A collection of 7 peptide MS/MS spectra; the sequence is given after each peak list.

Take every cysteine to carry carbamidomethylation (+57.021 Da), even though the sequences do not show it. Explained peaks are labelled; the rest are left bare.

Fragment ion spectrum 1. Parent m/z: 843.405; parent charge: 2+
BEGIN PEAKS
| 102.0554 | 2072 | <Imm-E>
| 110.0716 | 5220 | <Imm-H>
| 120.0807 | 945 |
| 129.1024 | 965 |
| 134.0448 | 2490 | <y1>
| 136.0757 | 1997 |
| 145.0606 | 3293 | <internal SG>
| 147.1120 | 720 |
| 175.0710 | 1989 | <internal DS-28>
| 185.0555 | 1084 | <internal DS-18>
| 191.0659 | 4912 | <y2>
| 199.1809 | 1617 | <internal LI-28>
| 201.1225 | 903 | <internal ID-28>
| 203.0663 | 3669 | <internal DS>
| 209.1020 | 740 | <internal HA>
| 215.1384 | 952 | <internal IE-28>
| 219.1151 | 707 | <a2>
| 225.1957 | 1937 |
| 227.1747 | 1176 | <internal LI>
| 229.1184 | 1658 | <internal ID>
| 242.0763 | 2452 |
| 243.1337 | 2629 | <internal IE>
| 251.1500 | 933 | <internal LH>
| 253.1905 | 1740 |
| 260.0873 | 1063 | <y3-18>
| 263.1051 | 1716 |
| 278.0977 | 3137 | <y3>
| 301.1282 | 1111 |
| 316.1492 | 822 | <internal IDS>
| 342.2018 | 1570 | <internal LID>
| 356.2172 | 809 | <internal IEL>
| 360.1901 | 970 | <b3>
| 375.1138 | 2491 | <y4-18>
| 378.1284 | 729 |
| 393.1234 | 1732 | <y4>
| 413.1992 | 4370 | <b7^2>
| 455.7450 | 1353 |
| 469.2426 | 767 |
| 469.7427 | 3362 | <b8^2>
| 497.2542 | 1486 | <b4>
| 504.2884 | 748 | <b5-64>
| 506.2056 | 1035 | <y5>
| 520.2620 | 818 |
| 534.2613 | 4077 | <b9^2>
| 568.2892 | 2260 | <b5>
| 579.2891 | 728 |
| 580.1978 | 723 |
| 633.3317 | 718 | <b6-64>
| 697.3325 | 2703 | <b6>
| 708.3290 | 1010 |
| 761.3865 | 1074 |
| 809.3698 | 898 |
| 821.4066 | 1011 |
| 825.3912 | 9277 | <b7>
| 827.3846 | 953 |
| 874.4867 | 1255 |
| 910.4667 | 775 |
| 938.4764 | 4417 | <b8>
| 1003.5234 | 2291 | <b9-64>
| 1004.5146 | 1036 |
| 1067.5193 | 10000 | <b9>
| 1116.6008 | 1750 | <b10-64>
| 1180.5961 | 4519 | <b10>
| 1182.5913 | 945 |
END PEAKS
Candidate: M(+15.99)VLHAEQIELIDSGD
Confidence: near certain, 99%

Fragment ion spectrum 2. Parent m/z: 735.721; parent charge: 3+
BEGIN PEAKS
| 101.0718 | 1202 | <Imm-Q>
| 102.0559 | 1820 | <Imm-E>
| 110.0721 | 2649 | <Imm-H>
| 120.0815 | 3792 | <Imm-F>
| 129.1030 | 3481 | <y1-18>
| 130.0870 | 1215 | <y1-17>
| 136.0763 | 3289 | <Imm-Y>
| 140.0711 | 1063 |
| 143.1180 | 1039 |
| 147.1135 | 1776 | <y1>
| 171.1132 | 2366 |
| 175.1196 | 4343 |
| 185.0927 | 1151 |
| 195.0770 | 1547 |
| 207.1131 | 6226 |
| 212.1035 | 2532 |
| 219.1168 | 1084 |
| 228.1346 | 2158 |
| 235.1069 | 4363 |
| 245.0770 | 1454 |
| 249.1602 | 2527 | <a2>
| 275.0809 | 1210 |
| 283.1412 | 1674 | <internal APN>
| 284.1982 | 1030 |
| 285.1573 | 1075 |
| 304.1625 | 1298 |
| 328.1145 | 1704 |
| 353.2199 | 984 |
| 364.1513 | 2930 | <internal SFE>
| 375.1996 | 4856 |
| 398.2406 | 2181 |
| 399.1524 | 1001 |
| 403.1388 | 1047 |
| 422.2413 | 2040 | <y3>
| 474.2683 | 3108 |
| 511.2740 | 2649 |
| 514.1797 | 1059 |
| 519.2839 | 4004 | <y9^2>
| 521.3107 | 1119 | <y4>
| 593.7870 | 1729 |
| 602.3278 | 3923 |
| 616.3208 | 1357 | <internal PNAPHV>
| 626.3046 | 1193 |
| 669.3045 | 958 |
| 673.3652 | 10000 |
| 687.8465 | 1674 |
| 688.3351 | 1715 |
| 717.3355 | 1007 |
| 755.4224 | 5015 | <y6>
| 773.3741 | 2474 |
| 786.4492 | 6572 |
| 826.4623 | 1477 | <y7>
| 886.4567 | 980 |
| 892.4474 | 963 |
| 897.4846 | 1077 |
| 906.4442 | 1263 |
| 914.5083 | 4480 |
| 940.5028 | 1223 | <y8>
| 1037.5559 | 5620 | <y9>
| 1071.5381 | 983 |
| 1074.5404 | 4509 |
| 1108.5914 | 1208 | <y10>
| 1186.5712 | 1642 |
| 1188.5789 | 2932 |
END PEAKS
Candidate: IYTKDISFEAPNAPHVFQK
Confidence: very likely, 90%

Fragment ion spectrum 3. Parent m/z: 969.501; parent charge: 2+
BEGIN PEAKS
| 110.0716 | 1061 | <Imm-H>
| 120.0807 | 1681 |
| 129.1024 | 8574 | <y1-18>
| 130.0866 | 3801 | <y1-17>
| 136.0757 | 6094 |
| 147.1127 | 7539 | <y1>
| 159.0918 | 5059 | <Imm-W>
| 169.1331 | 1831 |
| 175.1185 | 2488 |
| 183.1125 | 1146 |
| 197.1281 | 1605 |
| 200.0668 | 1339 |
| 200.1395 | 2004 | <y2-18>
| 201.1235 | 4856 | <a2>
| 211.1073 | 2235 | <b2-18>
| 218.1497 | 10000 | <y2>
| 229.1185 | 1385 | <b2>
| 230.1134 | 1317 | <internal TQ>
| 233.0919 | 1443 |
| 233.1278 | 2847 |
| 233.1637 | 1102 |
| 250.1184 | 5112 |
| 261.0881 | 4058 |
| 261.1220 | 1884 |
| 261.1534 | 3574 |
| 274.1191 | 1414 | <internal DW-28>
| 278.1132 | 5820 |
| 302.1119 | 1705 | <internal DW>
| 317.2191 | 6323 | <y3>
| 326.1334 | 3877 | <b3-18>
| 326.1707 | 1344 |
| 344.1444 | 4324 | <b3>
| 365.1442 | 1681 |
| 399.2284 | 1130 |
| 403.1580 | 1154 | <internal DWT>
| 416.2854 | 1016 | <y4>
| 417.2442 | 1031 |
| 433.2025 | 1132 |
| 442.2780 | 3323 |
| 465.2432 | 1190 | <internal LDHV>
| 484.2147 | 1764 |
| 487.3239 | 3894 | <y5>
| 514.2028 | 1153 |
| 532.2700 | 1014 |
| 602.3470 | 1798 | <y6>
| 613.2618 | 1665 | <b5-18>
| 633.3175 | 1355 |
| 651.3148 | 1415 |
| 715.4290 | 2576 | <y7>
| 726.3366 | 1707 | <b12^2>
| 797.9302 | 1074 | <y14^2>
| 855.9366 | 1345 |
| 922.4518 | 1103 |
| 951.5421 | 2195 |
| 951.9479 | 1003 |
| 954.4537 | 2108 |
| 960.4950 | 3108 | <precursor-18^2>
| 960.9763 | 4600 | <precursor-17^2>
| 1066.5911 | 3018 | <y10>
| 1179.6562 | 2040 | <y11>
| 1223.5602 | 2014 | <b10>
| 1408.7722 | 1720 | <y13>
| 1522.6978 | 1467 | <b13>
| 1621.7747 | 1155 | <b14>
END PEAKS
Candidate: EVDWTQLDHVIDAVVAK
Confidence: near certain, 99%

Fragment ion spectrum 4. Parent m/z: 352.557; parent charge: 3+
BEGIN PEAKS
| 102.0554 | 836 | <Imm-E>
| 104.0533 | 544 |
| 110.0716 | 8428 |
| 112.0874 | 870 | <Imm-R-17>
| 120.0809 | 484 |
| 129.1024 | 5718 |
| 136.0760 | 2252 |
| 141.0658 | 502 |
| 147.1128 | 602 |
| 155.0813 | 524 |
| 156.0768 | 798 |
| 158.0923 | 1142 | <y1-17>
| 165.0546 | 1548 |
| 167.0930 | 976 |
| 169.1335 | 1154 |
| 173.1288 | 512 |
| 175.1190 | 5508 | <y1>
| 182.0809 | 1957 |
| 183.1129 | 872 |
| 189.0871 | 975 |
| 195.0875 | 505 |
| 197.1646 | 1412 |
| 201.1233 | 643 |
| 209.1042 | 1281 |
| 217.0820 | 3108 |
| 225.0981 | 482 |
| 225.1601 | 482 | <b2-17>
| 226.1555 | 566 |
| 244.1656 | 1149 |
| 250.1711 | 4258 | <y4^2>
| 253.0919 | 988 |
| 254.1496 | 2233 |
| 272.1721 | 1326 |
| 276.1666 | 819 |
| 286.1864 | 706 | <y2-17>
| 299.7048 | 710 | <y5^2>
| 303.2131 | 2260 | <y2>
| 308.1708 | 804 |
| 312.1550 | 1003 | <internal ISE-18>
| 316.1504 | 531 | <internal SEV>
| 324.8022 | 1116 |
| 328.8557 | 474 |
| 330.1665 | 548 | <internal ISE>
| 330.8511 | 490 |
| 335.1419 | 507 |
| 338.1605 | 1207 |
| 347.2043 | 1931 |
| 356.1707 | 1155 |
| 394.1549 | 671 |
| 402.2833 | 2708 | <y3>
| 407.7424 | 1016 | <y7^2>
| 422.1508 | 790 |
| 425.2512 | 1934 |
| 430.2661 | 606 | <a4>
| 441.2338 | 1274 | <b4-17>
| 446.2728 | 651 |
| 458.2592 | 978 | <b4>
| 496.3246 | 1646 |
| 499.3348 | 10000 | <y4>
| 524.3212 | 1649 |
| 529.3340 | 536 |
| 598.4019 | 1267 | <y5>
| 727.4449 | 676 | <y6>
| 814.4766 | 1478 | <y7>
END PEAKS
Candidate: KISEVPVKR
Confidence: near certain, 99%

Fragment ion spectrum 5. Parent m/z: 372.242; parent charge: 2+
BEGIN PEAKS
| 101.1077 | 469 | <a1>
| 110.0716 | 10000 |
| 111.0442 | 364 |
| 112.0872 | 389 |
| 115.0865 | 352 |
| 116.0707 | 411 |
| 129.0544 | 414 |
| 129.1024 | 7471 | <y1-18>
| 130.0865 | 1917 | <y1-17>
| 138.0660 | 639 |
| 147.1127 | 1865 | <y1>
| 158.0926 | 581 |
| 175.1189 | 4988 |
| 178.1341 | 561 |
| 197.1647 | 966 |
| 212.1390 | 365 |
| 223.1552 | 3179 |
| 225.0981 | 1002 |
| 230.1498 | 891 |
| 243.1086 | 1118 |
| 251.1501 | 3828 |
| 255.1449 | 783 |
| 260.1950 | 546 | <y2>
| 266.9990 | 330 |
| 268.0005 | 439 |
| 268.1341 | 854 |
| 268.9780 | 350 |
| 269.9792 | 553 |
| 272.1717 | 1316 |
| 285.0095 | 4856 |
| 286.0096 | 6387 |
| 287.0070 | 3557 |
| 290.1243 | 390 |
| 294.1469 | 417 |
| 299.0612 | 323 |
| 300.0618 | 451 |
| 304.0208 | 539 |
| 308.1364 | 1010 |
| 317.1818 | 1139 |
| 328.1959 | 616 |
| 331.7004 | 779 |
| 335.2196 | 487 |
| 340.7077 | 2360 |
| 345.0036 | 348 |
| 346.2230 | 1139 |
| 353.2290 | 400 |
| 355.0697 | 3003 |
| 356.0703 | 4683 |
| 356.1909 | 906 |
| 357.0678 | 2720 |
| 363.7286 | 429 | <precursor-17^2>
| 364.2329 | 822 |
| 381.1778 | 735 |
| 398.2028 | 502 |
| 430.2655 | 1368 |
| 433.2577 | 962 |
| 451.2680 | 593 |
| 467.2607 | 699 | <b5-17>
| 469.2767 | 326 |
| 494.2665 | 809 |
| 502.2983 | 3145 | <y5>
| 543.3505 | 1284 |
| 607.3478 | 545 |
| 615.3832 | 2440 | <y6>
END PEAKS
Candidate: KLAGNLK
Confidence: very likely, 90%

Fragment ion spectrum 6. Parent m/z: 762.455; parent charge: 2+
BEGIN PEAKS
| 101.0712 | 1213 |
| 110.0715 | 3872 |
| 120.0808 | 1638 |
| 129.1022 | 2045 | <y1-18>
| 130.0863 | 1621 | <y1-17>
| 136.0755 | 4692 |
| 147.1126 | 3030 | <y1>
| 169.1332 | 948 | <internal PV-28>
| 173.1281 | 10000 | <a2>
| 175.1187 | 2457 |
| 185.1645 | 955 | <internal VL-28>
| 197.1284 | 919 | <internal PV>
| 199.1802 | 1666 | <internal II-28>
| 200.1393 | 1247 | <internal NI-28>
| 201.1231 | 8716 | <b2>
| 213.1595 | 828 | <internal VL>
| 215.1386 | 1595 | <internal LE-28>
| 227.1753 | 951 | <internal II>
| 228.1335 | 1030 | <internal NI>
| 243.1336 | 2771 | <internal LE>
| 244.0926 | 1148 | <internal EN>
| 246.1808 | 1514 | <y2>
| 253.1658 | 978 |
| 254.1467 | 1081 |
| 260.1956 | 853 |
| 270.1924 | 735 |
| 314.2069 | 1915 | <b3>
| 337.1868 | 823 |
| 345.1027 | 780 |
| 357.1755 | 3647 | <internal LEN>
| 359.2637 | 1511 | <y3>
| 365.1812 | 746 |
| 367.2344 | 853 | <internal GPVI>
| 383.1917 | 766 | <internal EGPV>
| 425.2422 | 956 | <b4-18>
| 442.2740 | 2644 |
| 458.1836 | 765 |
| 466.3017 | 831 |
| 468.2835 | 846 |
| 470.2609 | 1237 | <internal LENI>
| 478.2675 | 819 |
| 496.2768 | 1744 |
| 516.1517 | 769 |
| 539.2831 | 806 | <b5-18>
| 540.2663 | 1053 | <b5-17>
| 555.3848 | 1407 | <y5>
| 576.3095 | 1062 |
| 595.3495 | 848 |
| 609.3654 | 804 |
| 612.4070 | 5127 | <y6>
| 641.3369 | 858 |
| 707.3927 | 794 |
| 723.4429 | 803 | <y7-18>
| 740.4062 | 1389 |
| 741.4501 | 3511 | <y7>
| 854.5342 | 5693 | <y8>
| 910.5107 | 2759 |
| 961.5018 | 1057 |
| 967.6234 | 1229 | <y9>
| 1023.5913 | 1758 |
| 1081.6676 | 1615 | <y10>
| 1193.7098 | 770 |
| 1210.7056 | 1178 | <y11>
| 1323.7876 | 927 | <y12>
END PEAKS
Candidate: TVLENIIEGPVIVK
Confidence: near certain, 99%

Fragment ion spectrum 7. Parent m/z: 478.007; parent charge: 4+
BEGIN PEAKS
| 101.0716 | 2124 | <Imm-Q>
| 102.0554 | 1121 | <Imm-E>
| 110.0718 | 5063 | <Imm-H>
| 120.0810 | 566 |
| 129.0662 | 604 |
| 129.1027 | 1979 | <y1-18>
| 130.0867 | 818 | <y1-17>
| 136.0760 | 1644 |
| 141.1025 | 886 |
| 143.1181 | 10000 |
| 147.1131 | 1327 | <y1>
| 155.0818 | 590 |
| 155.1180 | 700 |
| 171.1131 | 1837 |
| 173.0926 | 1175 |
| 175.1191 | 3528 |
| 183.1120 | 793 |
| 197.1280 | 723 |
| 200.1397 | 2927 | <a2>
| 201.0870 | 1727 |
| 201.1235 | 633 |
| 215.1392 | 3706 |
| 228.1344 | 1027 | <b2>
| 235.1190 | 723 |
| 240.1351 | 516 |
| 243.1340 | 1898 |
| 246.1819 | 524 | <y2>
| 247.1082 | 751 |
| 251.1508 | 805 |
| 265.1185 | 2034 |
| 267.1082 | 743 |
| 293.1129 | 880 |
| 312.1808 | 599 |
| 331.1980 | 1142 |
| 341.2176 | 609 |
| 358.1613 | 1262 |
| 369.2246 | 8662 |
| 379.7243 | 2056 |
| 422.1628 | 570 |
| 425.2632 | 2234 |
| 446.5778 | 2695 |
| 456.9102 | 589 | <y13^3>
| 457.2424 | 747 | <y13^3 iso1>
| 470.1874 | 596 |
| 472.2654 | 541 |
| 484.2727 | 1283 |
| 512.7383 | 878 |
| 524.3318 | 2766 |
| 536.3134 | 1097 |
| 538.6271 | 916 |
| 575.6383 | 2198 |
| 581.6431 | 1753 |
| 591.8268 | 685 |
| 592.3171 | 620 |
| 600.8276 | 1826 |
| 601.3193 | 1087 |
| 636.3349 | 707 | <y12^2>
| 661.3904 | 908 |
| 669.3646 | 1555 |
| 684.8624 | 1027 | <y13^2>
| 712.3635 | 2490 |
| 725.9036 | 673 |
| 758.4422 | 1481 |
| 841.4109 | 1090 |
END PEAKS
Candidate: NLAELPASAAHSHQHVVK
Confidence: very likely, 90%

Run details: Digestion: trypsin. Precursors were fragmented using HCD; instrument: Q Exactive HF.